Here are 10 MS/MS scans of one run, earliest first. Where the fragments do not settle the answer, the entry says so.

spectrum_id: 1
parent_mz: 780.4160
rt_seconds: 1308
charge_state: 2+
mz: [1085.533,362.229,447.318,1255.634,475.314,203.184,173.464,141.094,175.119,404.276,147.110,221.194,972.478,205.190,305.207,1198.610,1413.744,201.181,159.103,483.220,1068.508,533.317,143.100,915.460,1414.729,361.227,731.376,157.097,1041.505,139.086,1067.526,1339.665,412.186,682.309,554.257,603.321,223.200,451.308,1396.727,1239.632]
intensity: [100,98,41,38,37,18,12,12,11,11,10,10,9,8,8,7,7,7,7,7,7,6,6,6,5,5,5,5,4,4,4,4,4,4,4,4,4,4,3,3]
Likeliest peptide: [iTRAQ8plex]-GIP[Oxidation]GP[Oxidation]AGAAGATGAR (prob. 70%)
Identified fragments: y1 = 175.12 | y7 = 603.32 | y9 = 731.38 | y11 = 915.46 | y12 = 972.48 | y13 = 1085.53 | y14 = 1198.61 | b1 = 362.23 | b2 = 475.31 | y13-18 = 1067.53 | y13-17 = 1068.51 | a2 = 447.32 | internal-P[Oxidation]GP[Oxidation]AGA = 483.22

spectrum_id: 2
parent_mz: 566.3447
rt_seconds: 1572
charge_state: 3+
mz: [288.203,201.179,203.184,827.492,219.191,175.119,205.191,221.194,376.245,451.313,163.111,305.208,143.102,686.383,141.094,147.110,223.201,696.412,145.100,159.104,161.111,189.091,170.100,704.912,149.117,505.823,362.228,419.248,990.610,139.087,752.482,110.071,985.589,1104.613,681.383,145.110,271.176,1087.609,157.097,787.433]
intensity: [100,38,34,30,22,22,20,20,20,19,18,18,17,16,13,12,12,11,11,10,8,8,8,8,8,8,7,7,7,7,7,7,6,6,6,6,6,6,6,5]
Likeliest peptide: [iTRAQ8plex]-ATK[iTRAQ8plex]TPVSDLR via the M+1 peak (prob. 99%)
Identified fragments: y1 = 175.12 | y2 = 288.20 | y6 = 686.38 | y7 = 787.43 | b1 = 376.25 | b4^2+ = 505.82 | b8^2+ = 704.91 | y2-17 = 271.18 | b8-17^2+ = 696.41

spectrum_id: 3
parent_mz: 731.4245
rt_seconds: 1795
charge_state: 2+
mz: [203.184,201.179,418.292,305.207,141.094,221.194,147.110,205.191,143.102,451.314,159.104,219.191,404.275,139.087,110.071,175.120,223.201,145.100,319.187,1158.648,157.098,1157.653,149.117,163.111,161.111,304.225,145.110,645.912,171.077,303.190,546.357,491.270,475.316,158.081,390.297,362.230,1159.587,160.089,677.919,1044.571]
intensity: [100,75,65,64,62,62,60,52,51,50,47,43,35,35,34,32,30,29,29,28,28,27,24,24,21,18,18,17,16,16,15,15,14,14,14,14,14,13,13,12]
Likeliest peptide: none found

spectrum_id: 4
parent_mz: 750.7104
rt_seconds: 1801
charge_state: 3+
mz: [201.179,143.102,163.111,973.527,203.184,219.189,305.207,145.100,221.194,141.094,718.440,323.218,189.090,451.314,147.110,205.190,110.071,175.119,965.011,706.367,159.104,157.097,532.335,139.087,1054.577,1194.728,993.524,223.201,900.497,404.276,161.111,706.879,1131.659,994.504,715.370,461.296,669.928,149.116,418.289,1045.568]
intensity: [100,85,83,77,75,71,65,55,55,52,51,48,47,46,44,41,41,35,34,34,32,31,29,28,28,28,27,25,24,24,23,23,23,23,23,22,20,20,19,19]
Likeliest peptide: no reliable match

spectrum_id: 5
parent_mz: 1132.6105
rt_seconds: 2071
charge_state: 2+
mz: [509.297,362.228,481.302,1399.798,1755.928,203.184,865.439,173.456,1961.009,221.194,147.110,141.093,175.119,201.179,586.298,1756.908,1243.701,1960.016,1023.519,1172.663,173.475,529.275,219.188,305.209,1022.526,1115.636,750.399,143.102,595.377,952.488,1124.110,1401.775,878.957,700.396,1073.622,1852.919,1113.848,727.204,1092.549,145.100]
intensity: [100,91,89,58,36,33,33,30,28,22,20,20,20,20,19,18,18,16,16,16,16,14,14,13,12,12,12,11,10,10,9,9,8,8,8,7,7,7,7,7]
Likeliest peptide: [iTRAQ8plex]-GFP[Oxidation]GADGVAGPK[iTRAQ8plex]GPAGER (prob. 70%)
Identified fragments: y1 = 175.12 | y5 = 529.28 | y6 = 586.30 | y8 = 1115.64 | y9 = 1172.66 | y10 = 1243.70 | y12 = 1399.80 | y12^2+ = 700.40 | y16 = 1755.93 | b1 = 362.23 | b2 = 509.30 | b5 = 750.40 | b6 = 865.44 | b9 = 1092.55 | a2 = 481.30 | precursor-17^2+ = 1124.11 | tag ion = 305.21

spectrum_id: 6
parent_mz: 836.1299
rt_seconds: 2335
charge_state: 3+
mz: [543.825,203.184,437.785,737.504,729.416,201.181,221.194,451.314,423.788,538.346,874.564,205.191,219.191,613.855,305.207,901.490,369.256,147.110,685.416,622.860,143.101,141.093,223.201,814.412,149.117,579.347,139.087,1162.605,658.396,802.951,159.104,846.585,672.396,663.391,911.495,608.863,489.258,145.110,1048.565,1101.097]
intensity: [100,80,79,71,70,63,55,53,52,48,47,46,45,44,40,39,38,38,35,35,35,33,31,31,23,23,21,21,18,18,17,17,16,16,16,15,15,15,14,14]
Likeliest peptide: [iTRAQ8plex]-K[iTRAQ8plex]HPDASVNFSEFSK[iTRAQ8plex] via the M+1 peak (prob. 90%)
Identified fragments: y1 = 451.31 | y2 = 538.35 | y3 = 685.42 | y5 = 901.49 | y6 = 1048.57 | y7 = 1162.61 | b1 = 737.50 | b1^2+ = 369.26 | b2 = 874.56 | b2^2+ = 437.79 | b4^2+ = 543.83 | b5^2+ = 579.35 | b6^2+ = 622.86 | b7^2+ = 672.40 | b8^2+ = 729.42 | b9^2+ = 802.95 | b6-18^2+ = 613.86 | b7-18^2+ = 663.39 | a2 = 846.59

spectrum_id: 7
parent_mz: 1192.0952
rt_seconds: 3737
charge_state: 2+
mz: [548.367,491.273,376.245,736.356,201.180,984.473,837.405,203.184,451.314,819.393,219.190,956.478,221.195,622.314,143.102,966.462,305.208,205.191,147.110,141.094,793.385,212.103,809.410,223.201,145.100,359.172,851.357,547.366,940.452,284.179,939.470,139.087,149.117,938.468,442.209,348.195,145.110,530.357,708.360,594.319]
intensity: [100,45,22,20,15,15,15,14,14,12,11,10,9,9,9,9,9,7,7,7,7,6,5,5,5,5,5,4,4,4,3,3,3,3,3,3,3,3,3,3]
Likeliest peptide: [iTRAQ8plex]-ADMNTFPNFTFEDPK[iTRAQ8plex] via the M+1 peak (prob. 98%)
Identified fragments: y1 = 451.31 | y2 = 548.37 | y7^2+ = 594.32 | b1 = 376.25 | b2 = 491.27 | b3 = 622.31 | b4 = 736.36 | b5 = 837.41 | b6 = 984.47 | y2-18 = 530.36 | b5-18 = 819.39 | b6-18 = 966.46 | a4 = 708.36 | a5 = 809.41 | a6 = 956.48 | internal-PN = 212.10 | internal-FPN = 359.17

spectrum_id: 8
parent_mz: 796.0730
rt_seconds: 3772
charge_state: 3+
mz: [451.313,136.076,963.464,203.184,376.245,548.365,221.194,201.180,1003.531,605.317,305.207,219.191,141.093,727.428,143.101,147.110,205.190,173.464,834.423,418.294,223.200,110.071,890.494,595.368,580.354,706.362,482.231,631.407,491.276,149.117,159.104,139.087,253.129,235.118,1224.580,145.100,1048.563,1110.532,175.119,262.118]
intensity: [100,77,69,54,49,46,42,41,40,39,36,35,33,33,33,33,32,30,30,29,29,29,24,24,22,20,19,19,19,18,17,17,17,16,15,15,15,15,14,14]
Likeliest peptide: [iTRAQ8plex]-ANDTQEFNLSAYFEK[iTRAQ8plex] via the M+1 peak (prob. 98%)
Identified fragments: y1 = 451.31 | y2 = 580.35 | y3 = 727.43 | y4 = 890.49 | y6 = 1048.56 | b1 = 376.25 | b3 = 605.32 | b4 = 706.36 | b5 = 834.42 | b6 = 963.46 | b7 = 1110.53 | b8 = 1224.58 | internal-FN = 262.12 | imm. Y = 136.08

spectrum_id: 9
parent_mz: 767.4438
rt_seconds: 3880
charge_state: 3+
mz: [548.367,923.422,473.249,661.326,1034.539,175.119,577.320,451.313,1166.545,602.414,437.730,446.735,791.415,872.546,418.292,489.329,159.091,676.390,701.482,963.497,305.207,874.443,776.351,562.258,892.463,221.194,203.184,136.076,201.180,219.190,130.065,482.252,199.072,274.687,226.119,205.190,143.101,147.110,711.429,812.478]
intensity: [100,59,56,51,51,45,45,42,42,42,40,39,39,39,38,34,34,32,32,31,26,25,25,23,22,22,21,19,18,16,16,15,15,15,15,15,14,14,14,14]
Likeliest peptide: [iTRAQ8plex]-LALVGNWGTTGLTYPK[iTRAQ8plex] via the M+1 peak (prob. 99%)
Identified fragments: y1 = 451.31 | y2 = 548.37 | y2^2+ = 274.69 | y3 = 711.43 | y4 = 812.48 | b1 = 418.29 | b2 = 489.33 | b3 = 602.41 | b4 = 701.48 | b6 = 872.55 | y12-17^2+ = 791.42 | imm. Y = 136.08 | imm. W = 159.09

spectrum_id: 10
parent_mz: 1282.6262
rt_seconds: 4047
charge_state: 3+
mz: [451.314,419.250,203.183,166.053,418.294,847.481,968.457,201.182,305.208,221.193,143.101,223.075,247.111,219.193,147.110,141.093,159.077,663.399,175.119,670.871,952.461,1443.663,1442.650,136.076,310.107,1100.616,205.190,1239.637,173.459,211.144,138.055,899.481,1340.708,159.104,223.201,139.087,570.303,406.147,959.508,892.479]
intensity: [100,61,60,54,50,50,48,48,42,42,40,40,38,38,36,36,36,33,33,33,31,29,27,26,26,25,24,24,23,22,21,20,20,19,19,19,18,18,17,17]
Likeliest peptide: [iTRAQ8plex]-NPVNYFAEVEQM[Oxidation]AFDPSNMPPGIEPSPDK[iTRAQ8plex] via the M+1 peak (prob. 35%); [iTRAQ8plex]-NPVNYFAEVEQMAFDPSNM[Oxidation]PPGIEPSPDK[iTRAQ8plex] via the M+1 peak (prob. 30%); [iTRAQ8plex]-NPVNYFAEVEQMAFDPSNMPP[Oxidation]GIEPSPDK[iTRAQ8plex] via the M+1 peak (prob. 10%); [iTRAQ8plex]-NPVNYFAEVEQMAFDP[Oxidation]SNMPPGIEPSPDK[iTRAQ8plex] via the M+1 peak (prob. 10%)
Identified fragments, taking the likeliest candidate: y1 = 451.31 | y3 = 663.40 | y5 = 847.48 | y10^2+ = 670.87 | b1 = 419.25 | b5 = 892.48 | b8 = 1239.64 | y6-17 = 959.51 | imm. Y = 136.08

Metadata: The origin of the sample is Sus scrofa domesticus. Muscle lysed in SDS/urea buffer with PMSF, reduced with TCEP, alkylated with iodoacetamide, trypsin digested, iTRAQ 8-plex labelled, pooled and fractionated; nano-LC-MS/MS on an Orbitrap instrument. Sample conditions: run type: fraction series; strain: Duroc x Landrace x Large White crossbred; material: longissimus dorsi skeletal muscle; multiplexed diets: control (1.31% lysine), lysine deficiency (0.83% lysine), lysine rescue, pooled reference; fraction: 14. The enzyme used for digestion was trypsin. Spectra from Orbitrap Fusion, fragmentation method HCD.